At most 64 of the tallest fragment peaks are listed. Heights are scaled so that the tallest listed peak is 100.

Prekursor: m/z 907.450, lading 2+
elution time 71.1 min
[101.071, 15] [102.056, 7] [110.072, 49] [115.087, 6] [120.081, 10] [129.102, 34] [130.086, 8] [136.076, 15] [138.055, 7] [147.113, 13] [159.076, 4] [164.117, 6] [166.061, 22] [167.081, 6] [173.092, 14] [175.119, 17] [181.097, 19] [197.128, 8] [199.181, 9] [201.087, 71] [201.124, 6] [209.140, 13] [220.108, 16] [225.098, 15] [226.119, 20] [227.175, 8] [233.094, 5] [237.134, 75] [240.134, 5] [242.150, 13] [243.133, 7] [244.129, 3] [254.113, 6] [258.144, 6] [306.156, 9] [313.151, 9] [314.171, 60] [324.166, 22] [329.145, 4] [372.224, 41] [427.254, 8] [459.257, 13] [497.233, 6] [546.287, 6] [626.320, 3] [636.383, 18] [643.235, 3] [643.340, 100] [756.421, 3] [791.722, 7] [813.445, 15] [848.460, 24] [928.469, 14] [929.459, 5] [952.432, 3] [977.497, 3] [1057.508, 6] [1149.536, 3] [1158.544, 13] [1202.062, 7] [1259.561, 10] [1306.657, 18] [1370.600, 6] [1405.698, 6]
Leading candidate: AELLQSDEN(deam)GIPSSPQK
Certainty: 90%
Alternatives: none found
Formula: C76H124N20O31 | Bonds covered: 12 of 16 | Protein's organism: Homo sapiens | Stretches of unproven order: A1-E2, Q5-D7, P15-Q16
Explained peaks:
y6: 643.34
b2: 201.09
b3: 314.17
y3: 372.22
y1-H2O: 129.10
internal PQ: 226.12
y8: 813.45
Q immonium: 101.07
a2: 173.09
y9: 928.47
y1: 147.11
internal LQ: 242.15
y4: 459.26
internal SPQ: 313.15
internal LL-CO: 199.18
y1-NH3: 130.09
b4: 427.25
internal LL: 227.18
E immonium: 102.06
internal EL: 243.13
y10: 1057.51
y2-NH3: 258.14
internal PSSPQ: 497.23
y5: 546.29
y13-NH3: 1370.60
y7: 756.42

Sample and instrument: The material is from Homo sapiens. Breast tumor biopsy proteomes were interpreted against reference proteome profiles of primary mammary fibroblasts (quiescent, TGFβ- or IL-1β-treated) and of a breast carcinoma cell line. This dataset holds the reference profile of untreated ZR-75-1 breast cancer cells, cytoplasmic fraction, analysed by label-free shotgun proteomics. Conditions of this sample: strain: ZR-75-1; material: cultured breast cancer cells; health: breast carcinoma cell line; method: label-free LC-MS/MS, Q Exactive. Digest: trypsin. MS/MS fragmentation: HCD.